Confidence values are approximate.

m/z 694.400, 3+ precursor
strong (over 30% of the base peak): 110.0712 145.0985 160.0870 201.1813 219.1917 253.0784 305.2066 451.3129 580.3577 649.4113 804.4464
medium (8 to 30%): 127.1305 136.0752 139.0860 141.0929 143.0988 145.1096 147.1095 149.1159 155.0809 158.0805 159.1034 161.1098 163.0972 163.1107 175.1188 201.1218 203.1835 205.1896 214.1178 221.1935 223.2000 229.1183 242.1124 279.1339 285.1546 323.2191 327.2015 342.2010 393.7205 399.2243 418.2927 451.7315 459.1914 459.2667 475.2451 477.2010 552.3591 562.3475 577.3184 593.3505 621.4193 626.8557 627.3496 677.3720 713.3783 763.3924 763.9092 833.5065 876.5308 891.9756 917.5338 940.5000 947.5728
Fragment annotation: 451.3129 (y1 +K(itraq8)); 621.4193 (y3 +GL); 833.5065 (y5 +PD); 804.4464 (b6); 917.5338 (b7 +I)
Hits:
1. (itraq8)-GNIGTGILAM(ox)PDGLK(itraq8): 0.90
Chemical formula: C77[13C]14H157N23[15N]2O27S | Calculated mass: 2080.1812 Da | Cleavages seen: 5 of 14 | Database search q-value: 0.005 | Protein: Proton-coupled amino acid transporter 4 (C7M84_017312, A0A423SKH6) | Location: 71-85 | Taxon: Penaeus vannamei | Neutral mass: 2080.178 Da

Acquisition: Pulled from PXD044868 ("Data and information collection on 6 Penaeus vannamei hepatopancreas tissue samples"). The material is from Penaeus vannamei. The digesting enzyme was trypsin. Source instrument: Q Exactive HF.